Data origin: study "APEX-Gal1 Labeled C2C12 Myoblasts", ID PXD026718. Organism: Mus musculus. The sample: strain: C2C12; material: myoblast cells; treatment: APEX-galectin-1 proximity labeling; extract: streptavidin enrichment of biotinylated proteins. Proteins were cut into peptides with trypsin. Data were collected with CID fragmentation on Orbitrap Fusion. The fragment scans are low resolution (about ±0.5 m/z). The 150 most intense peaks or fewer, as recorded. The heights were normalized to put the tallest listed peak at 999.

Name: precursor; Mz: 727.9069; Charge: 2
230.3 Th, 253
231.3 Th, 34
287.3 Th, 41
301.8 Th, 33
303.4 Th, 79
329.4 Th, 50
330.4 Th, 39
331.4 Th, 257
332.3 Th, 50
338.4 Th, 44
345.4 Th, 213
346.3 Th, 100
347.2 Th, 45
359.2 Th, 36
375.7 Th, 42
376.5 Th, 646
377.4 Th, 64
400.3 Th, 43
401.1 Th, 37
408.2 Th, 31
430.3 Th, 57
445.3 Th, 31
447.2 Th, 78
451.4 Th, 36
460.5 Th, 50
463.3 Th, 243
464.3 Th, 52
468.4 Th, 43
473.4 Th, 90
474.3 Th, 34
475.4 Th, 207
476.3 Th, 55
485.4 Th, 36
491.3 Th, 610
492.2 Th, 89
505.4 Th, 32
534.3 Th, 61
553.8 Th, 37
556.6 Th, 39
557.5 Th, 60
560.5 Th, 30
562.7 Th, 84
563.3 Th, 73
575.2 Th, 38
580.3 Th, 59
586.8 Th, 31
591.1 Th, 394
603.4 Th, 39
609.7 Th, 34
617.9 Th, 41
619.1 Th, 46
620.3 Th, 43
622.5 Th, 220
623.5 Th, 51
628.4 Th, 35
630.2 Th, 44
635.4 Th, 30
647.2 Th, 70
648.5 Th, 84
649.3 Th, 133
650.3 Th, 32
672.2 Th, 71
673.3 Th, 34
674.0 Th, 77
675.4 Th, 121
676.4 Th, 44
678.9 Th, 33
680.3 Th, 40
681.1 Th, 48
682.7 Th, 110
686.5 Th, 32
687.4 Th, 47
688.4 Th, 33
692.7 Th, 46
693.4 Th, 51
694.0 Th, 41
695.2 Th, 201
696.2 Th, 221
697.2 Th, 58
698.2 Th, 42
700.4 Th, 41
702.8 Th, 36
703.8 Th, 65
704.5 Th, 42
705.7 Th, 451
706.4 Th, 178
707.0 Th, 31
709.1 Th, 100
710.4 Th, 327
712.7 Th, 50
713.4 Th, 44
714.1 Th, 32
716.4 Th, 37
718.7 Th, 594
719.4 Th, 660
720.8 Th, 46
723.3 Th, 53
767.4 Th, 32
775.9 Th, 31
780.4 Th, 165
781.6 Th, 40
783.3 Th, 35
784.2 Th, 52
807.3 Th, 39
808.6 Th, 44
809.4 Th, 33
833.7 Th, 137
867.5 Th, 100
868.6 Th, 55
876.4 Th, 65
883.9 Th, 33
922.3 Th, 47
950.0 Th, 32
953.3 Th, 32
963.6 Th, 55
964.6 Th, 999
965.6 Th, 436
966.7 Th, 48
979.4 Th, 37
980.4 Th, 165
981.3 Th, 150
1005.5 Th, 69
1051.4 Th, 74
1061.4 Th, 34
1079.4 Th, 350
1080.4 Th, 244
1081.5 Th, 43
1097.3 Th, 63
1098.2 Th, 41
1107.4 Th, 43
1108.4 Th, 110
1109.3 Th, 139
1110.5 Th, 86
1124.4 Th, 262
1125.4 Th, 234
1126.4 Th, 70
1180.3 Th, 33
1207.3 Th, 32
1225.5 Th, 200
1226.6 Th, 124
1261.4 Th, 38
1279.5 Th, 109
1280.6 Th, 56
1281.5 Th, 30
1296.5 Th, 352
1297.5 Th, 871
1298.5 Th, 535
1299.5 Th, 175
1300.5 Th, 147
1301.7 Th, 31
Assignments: y1 +K[TMT6plex] at 376.5, y2 +V at 475.4, y3 +F at 622.5, y5 +GT at 780.4, y6 +S at 867.5, y7 +P at 964.6, y8 +C[Carbamidomethyl] at 1124.4, b1 +[TMT6plex]-T at 331.4, b2 +C[Carbamidomethyl] at 491.3, b4 +PS at 675.4, b7 +GTF at 980.4, b8 +V at 1079.4, y4-NH3 at 706.4, b2-H2O at 473.4, a2 at 463.3, prec-H2O 2+ at 718.7, y1 iso1 at 377.4, b2-H2O iso1 at 474.3, y2 iso1 at 476.3, b2 iso1 at 492.2, y3 iso1 at 623.5, b4 iso1 at 676.4, y5 iso1 at 781.6, y6 iso1 at 868.6, y7 iso1 at 965.6, b8 iso1 at 1080.4, y8 iso1 at 1125.4
Assignment: [TMT6plex]-TC[Carbamidomethyl]PSGTFVK[TMT6plex]
Confidence: high
Chemical formula: C59[13C]8H109N13[15N]2O18S
Precursor error: -0.8 ppm
Cleavages seen: 7 of 8
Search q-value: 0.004
From protein: Tumor necrosis factor receptor superfamily member 23 (Tnfrsf23, Q9ER63)